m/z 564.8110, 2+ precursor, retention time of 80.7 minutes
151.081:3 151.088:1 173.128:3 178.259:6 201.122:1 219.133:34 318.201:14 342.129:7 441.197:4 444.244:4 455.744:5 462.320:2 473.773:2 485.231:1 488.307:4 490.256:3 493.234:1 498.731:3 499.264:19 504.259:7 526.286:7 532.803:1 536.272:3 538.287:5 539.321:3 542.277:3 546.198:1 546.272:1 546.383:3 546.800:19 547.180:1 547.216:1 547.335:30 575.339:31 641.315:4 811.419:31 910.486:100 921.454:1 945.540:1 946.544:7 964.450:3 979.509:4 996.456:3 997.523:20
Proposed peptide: SNRPWGLVSL
ID confidence: toss-up
Not ruled out: IPEDVSGLVSL (toss-up)
Observed mass: 1127.607 Da
What each peak is, assuming the first:
* 910.486 = b8
* 219.133 = y2
* 811.419 = b7
* 997.523 = b9
* 499.264 = b9²⁺
* 318.201 = y3
* 455.744 = b8²⁺
* 488.307 = y5
* 979.509 = b9-H2O
* 641.315 = b5
* 490.256 = b9-H2O²⁺
* 201.122 = y2-H2O

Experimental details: The sample analysed here came from Homo sapiens. These peptides were analyzed without prior protease digestion. Instrument: Orbitrap Fusion Lumos (fragmentation by CID).